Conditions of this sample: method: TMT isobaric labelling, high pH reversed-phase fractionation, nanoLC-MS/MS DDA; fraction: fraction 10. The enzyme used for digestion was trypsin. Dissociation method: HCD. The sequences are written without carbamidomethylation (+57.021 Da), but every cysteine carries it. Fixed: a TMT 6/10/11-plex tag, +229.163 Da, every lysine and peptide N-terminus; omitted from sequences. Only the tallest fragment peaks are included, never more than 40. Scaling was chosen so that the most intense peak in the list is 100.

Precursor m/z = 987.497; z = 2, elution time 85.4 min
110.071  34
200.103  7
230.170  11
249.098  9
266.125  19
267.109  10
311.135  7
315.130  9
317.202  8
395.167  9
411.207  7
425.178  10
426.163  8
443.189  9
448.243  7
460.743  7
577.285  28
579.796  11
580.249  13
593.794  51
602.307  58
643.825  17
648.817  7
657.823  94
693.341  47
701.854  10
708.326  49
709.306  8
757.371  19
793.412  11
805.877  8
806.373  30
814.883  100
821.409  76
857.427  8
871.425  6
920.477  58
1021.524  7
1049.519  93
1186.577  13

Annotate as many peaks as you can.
[(317.202, "b1"), (448.243, "b2"), (577.285, "b3"), (708.326, "b4"), (821.409, "b5"), (920.477, "b6"), (1049.519, "b7"), (1186.577, "b8"), (593.794, "b8²⁺"), (657.823, "b9²⁺"), (693.341, "b10²⁺"), (757.371, "b11²⁺"), (814.883, "b12²⁺"), (871.425, "b13²⁺"), (648.817, "b9-H2O²⁺"), (805.877, "b12-H2O²⁺"), (806.373, "b12-NH3²⁺"), (793.412, "a5"), (1021.524, "a7"), (200.103, "int(QA)"), (249.098, "int(EH-H2O)"), (266.125, "int(HQ)"), (267.109, "int(EH)"), (315.130, "int(AQD)"), (395.167, "int(EHQ)"), (443.189, "int(QAQD)"), (110.071, "Imm-H"), (230.170, "cleaved tag")]

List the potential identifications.
1. SMEMLVEHQAQDILT [99%]